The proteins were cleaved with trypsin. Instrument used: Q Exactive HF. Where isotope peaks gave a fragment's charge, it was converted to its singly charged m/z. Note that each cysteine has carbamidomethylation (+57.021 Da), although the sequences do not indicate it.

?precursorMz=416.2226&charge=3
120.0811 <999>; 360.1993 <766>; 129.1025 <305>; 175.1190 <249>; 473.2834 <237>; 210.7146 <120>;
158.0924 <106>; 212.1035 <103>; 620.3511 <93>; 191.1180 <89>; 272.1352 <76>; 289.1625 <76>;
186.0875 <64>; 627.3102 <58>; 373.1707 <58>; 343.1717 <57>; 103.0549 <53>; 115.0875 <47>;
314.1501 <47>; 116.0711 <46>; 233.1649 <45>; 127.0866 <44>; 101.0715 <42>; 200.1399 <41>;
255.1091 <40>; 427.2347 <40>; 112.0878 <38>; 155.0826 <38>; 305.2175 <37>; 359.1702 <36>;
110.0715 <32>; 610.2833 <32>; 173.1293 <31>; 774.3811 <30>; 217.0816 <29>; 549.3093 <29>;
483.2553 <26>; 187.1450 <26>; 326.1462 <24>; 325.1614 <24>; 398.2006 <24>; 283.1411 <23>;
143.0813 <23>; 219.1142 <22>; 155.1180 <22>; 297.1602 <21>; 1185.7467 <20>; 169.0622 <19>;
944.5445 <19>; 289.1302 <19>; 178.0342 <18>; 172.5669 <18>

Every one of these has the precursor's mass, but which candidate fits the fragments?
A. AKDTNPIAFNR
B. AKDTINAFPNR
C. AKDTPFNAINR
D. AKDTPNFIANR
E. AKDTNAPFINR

Chosen: D (AKDTPNFIANR). b and y ions matched to peaks: 5 for A, 3 for B, 5 for C, 8 for D and 4 for E.

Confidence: confident
Interpreted peaks: 112.0878 [immonium R-NH3]; 120.0811 [immonium F]; 158.0924 [y1-NH3]; 175.1190 [y1]; 186.0875 [AN internal]; 200.1399 [b2]; 212.1035 [PN internal]; 217.0816 [DT internal]; 272.1352 [y2-NH3]; 289.1625 [y2]; 343.1717 [y3-NH3]; 359.1702 [PNF internal]; 360.1993 [y3]; 398.2006 [b4-H2O]; 473.2834 [y4]; 610.2833 [b6-NH3]; 620.3511 [y5]; 627.3102 [b6]; 774.3811 [b7]